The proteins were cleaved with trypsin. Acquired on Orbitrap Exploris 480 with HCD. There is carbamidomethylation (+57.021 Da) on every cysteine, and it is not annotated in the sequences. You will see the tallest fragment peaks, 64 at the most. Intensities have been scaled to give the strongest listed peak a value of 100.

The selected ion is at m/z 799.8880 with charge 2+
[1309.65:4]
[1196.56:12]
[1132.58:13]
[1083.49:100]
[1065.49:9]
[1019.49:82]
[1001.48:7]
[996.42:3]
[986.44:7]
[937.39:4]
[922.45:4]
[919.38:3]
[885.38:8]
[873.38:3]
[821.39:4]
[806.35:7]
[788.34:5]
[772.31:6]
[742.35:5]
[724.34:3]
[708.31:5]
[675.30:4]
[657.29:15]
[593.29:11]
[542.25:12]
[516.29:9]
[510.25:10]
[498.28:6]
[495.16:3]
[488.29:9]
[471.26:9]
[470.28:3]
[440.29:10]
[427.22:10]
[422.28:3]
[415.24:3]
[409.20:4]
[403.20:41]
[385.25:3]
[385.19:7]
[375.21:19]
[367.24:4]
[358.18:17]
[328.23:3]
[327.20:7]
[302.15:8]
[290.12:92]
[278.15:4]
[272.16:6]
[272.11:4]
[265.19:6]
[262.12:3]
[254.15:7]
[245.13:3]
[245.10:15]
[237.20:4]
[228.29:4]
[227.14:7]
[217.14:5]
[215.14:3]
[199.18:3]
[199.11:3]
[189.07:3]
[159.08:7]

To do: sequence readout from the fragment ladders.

The neutral mass of the precursor (m/z 799.8880, 2+) is 1597.761 Da.

y ladder (C-terminus first), start = water + proton (19.018):
y2 278.15: +259.13 = a gap (could be K + M, in either order)
y3 409.20: +131.05 = M
y4 510.25: +101.05 = T
y5 657.29: +147.04 = M(+15.99)
y6 772.31: +115.02 = D
y7 885.38: +113.07 = L/I
y8 986.44: +101.06 = T
y9 1083.49: +97.05 = P
y10 1196.56: +113.07 = L/I
y11 1309.65: +113.09 = L/I
Spacing between the final y ion and MH+: 289.12 = an unread stretch

From a start of one proton (1.007), the b ions read from the N-terminal end:
b2 159.08: +158.07 = a gap (could be A + S, or G + T, in either order)
b3 290.12: +131.04 = M
b4 403.20: +113.08 = L/I
b5 516.29: +113.09 = L/I

The steps fix [158.07 Da]MLLPTLDM[Oxidation]TM[259.13 Da], where a mass stands for residues that they leave open. Read L as L or I.

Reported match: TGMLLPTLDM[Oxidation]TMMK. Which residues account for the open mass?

158.07 Da is TG, whose residues add up to 158.069.
259.13 Da is MK, whose residues add up to 259.135.
The whole peptide comes to 1597.759 Da, against 1597.761 measured.

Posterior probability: 98%
Assignments:
m/z 159.08: b2+
m/z 189.07: int GM
m/z 199.11: int PT
m/z 215.14: int TL
m/z 262.12: a3+
m/z 272.11: b3-H2O+
m/z 278.15: y2+
m/z 290.12: b3+
m/z 302.15: int GML
m/z 375.21: a4+
m/z 385.19: b4-H2O+
m/z 403.20: b4+
m/z 409.20: y3+
m/z 415.24: int GMLL
m/z 427.22: int PTLD
m/z 488.29: a5+
m/z 495.16: int DM[Oxidation]TM
m/z 498.28: b5-H2O+
m/z 510.25: y4+
m/z 516.29: b5+
m/z 542.25: y9++
m/z 657.29: y5+
m/z 708.31: y6-CH4SO+
m/z 772.31: y6+
m/z 821.39: y7-CH4SO+
m/z 885.38: y7+
m/z 986.44: y8+
m/z 1019.49: y9-CH4SO+
m/z 1065.49: y9-H2O+
m/z 1083.49: y9+
m/z 1132.58: y10-CH4SO+
m/z 1196.56: y10+
m/z 1309.65: y11+